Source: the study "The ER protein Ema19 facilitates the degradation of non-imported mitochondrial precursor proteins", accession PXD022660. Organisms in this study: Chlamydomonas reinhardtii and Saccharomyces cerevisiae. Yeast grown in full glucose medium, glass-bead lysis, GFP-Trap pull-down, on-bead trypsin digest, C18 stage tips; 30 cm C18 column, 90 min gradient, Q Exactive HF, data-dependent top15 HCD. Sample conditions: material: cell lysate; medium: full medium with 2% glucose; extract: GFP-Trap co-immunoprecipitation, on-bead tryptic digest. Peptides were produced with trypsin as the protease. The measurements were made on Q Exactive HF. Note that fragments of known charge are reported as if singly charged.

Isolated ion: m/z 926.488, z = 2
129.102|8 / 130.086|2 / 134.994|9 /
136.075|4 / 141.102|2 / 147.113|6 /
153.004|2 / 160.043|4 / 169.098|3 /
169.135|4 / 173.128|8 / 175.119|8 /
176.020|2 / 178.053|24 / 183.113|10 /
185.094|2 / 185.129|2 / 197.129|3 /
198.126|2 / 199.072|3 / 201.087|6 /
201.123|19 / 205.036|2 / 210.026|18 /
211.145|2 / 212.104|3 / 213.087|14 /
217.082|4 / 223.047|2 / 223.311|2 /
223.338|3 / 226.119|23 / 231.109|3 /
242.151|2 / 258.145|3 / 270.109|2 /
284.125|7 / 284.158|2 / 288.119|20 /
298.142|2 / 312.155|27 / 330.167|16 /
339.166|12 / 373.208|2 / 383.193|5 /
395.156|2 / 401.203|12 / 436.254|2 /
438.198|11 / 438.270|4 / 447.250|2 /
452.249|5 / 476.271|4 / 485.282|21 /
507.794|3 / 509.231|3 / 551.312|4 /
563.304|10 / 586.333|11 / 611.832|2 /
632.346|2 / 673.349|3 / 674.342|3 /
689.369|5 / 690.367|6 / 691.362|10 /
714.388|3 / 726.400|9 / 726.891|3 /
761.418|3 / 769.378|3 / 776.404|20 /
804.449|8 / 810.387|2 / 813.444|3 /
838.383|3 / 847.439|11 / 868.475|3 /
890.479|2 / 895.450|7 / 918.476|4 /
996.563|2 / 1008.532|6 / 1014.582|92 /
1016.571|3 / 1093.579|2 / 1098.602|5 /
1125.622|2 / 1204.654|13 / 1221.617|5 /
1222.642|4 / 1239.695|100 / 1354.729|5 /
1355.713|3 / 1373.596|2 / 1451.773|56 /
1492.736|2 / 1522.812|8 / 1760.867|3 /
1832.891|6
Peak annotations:
y11: 1239.695
y9: 1014.582
y13: 1451.773
b3-18: 312.155
PQ internal: 226.119
SEA internal: 288.119
b2: 201.123
b3: 330.167
PD internal: 213.087
b4: 401.203
PDPQ internal: 438.198
b2-18: 183.113
y5: 563.304
y6: 691.362
y14: 1522.812
y7: 804.449
y1-18: 129.102
a2: 173.128
APD internal: 284.125
EA internal: 201.087
y1: 147.113
y12: 1354.729
b4-18: 383.193
SE internal: 217.082
y4: 476.271
y6-17: 674.342
y2-18: 258.145
AP internal: 169.098
y9(2+): 507.794
y6-18: 673.349
SE-18 internal: 199.072
LQ internal: 242.151
PQ-28 internal: 198.126
PL internal: 211.145
SEA-18 internal: 270.109
PD-28 internal: 185.094
a4: 373.208
PQPL internal: 436.254
y1-17: 130.086
y10-17: 1125.622
AP-28 internal: 141.102
y11-17(2+): 611.832
EAP internal: 298.142
Peptide matches:
#1 LSEAPDPQPLLQSSLEK | near certain
Modified residues: none; Molecular formula: C81H134N20O29; Order taken from the database: L1-S2, P7-Q8, P9-L10, S14-E16